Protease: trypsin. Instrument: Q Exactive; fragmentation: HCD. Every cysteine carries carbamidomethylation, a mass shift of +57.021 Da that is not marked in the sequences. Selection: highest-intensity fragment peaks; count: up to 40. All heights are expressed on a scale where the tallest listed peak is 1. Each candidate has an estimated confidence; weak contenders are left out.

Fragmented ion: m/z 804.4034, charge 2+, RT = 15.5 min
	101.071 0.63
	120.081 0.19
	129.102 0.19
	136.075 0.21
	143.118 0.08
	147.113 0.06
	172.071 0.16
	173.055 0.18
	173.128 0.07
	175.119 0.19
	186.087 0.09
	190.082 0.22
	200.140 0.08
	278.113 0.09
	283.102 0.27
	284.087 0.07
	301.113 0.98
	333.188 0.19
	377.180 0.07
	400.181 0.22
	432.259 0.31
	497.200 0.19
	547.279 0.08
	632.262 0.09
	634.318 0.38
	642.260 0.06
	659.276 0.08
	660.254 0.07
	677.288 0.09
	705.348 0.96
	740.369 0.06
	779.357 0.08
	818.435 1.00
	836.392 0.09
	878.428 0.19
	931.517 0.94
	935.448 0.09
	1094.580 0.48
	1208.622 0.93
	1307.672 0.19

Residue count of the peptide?
Length: 15 residues.

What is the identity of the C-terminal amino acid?
Arginine, written R.

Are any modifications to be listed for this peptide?
Negative.

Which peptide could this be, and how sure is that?
DGQVNYLLASDVASR (prob. 0.99)

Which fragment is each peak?
y1+ +R 175.12 | y3+ +AS 333.19 | y4+ +V 432.26 | y5+ +D 547.28 | y6+ +S 634.32 | y7+ +A 705.35 | y8+ +L 818.44 | y9+ +L 931.52 | y10+ +Y 1094.58 | y11+ +N 1208.62 | b2+ +DG 173.06 | b3+ +Q 301.11 | b4+ +V 400.18 | b6+ +NY 677.29 | b3-H2O+ 283.10 | b3-NH3+ 284.09 | b5-NH3+ 497.20 | b6-H2O+ 659.28 | b6-NH3+ 660.25 | internal GQ 186.09 | internal NY 278.11 | internal VNY 377.18 | imm(Q) 101.07 | imm(Y) 136.08

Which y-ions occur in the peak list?
y1, y3, y4, y5, y6, y7, y8, y9, y10 and y11.

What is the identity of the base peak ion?
What appears at m/z 818.435 is y8+, namely the last 8 residues (LASDVASR), charge 1+.

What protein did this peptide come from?
Probable ATP-dependent RNA helicase ddx27 (ddx27, Q54TJ4, Dictyostelium discoideum), residues 484 to 498.